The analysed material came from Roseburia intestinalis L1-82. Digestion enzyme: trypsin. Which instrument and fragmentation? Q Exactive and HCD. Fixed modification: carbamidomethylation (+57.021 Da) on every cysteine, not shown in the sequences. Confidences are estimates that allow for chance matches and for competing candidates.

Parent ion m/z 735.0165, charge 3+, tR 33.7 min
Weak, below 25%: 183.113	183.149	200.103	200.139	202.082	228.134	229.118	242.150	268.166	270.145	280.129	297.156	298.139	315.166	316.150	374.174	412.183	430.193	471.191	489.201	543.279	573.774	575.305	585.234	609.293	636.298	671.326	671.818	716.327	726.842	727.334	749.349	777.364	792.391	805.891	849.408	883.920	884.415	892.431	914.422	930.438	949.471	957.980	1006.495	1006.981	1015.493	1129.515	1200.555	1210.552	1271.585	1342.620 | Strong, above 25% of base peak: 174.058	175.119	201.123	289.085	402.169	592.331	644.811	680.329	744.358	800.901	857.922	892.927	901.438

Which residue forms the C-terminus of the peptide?
Arginine, R.

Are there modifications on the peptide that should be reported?
Yes, the peptide bears acetylation on the N-terminus.

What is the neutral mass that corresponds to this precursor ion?
The expression (m/z − 1.00728) × 3 evaluates to 2202.028 Da.

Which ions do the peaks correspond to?
m/z 175.12: y1 +R
m/z 592.33: y4 +NFR
m/z 573.77: y10²⁺
m/z 609.29: y11²⁺ +A
m/z 644.81: y12²⁺ +A
m/z 680.33: y13²⁺ +A
m/z 744.36: y14²⁺ +Q
m/z 800.90: y15²⁺ +L
m/z 857.92: y16²⁺ +N
m/z 901.44: y17²⁺ +S
m/z 957.98: y18²⁺ +L
m/z 1015.49: y19²⁺ +D
m/z 174.06: b1 +[Acetyl]-M
m/z 289.09: b2 +D
m/z 402.17: b3 +L
m/z 489.20: b4 +S
m/z 716.33: b6 +NL
m/z 575.31: y4-NH3
m/z 777.36: y6-NH3
m/z 914.42: y7-NH3
m/z 1129.52: y10-NH3
m/z 1200.56: y11-NH3
m/z 1271.59: y12-NH3
m/z 636.30: y12-NH3²⁺
m/z 1342.62: y13-NH3
m/z 671.33: y13-H2O²⁺
m/z 671.82: y13-NH3²⁺
m/z 792.39: y15-NH3²⁺
m/z 849.41: y16-NH3²⁺
m/z 892.43: y17-H2O²⁺
m/z 892.93: y17-NH3²⁺
m/z 949.47: y18-NH3²⁺
m/z 1006.50: y19-H2O²⁺
m/z 1006.98: y19-NH3²⁺
m/z 471.19: b4-H2O
m/z 585.23: b5-H2O
m/z 374.17: a3
m/z 183.11: int(LS-H2O)
m/z 200.10: int(QA)
m/z 200.14: int(NL-CO)
m/z 201.12: int(LS)
m/z 202.08: int(SN)
m/z 228.13: int(NL)
m/z 229.12: int(DL)
m/z 242.15: int(LQ)
m/z 297.16: int(LSN-H2O)
m/z 298.14: int(DLS-H2O)
m/z 315.17: int(LSN)
m/z 316.15: int(DLS)
m/z 430.19: int(DLSN)

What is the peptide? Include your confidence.
* [Acetyl]-MDLSNLQAAAGSAHSDNFRR (0.99)

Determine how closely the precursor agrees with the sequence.
The calculated m/z comes out at 735.0151, for an error of +1.8 ppm.

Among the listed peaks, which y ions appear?
y1, y4, y10, y11, y12, y13, y14, y15, y16, y17, y18 and y19.

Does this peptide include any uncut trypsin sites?
Missed after R19; count 1.